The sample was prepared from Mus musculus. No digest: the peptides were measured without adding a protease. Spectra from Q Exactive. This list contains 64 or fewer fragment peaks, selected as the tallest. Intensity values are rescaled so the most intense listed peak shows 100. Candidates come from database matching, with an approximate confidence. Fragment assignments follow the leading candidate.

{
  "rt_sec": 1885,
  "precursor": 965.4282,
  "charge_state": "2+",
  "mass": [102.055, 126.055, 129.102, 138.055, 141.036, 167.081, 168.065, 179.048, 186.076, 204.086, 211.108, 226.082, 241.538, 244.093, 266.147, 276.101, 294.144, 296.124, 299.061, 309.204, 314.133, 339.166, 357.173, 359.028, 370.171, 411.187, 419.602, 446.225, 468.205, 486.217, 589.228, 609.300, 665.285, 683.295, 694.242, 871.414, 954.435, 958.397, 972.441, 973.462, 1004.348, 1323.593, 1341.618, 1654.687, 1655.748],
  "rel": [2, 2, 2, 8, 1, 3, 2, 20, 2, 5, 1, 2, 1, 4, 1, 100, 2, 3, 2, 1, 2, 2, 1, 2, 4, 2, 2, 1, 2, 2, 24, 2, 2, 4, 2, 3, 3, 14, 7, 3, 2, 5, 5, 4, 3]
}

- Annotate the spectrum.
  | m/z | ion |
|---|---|
| 179.048 | y1 +C[Carbamidomethyl] |
| 276.101 | y2 +P |
| 589.228 | y5 +PSE |
| 958.397 | y9 |
| 244.093 | b2 +EN |
| 357.173 | b3 +L |
| 486.217 | b4 +E |
| 871.414 | b7 +QKE |
| 1341.618 | b12 |
| 226.082 | b2-H2O |
| 339.166 | b3-H2O |
| 468.205 | b4-H2O |
| 102.055 | a1 |
| 296.124 | int. PSE-H2O |
| 314.133 | int. PSE |
| 370.171 | int. PGSQ |
| 411.187 | int. PSEP |

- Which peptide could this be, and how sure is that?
  ENLEQKETPGSQPSEPC[Carbamidomethyl]
Probability: 99%

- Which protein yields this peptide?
  Microtubule-associated protein 4 (Map4, P27546), residues 620 to 636.

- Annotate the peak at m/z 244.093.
  The peak at m/z 244.093 is b2: the first 2 residues (EN), charge 1+.

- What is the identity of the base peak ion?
  You are looking at y2 at m/z 276.101, which corresponds to the last 2 residues (PC), charge 1+.